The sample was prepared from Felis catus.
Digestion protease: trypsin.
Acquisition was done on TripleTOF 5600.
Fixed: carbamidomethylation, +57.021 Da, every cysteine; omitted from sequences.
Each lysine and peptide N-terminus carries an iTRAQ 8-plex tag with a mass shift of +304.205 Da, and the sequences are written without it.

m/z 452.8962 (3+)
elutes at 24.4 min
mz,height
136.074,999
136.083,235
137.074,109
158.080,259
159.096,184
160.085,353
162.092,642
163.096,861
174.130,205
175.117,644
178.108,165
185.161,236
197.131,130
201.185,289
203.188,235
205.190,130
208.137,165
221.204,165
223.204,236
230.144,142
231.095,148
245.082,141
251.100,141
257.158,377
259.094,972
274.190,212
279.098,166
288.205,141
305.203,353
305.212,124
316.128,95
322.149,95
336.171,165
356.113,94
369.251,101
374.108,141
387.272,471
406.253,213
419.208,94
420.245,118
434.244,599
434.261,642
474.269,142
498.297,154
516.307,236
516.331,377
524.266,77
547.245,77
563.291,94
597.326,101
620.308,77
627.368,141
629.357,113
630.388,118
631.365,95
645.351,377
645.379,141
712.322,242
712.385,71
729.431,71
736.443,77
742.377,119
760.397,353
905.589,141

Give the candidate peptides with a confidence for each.
EYDEEIVR 99%

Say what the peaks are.
mz,ion
136.074,immonium Y
175.117,y1
257.158,y2-NH3
274.190,y2
305.212,tag ion
387.272,y3
406.253,a1
434.261,b1
498.297,y4-H2O
516.307,y4
597.326,b2
645.351,y5
742.377,y6-H2O
760.397,y6